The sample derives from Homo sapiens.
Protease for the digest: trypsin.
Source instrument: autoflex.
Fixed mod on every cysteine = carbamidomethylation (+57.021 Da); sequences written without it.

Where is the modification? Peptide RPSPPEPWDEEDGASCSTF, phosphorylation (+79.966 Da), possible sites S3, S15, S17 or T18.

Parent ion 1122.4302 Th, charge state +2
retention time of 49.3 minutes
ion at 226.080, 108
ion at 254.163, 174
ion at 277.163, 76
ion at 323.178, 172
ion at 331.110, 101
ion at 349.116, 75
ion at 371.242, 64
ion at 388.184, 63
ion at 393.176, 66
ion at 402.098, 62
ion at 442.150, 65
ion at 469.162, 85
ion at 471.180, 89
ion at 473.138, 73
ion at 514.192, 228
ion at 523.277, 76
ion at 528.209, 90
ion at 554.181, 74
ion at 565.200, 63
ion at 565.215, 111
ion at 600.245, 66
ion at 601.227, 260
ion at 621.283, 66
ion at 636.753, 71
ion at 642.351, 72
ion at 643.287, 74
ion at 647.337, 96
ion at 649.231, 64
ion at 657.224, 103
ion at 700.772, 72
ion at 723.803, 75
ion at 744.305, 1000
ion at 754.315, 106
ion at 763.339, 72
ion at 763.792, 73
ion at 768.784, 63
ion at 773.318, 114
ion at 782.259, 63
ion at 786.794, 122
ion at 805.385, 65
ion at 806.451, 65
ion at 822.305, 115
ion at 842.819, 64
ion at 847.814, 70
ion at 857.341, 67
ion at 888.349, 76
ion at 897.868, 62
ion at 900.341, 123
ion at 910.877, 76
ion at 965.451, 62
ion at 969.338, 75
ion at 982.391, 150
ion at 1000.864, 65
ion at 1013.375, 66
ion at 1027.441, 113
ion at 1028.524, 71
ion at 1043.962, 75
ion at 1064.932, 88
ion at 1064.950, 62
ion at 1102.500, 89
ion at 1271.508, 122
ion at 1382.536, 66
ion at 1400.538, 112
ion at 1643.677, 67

For y5 at 601.227, b6 at 744.305 and b13^2 at 786.794, S3 gives a match and placement on S15 gives none. ion(s): y4 at 514.192, y5 at 601.227 and b6 at 744.305 | fits: S3 | does not fit: S17. It is S3, and not T18, that fits y4 at 514.192, y5 at 601.227 and b6 at 744.305. Site: S3. Peptide: RPS[Phospho]PPEPWDEEDGASCSTF.

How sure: 99%
Ions assigned:
| m/z | ion |
|---|---|
| 744.305 | b6 |
| 601.227 | y5 |
| 514.192 | y4 |
| 254.163 | b2 |
| 323.178 | b3-98 |
| 786.794 | b13^2 |
| 1271.508 | b10 |
| 1027.441 | b8 |
| 1400.538 | b11 |
| 528.209 | int EPWD |
| 349.116 | int CST |
| 700.772 | b11^2 |
| 857.341 | b15-17^2 |
| 1382.536 | b11-18 |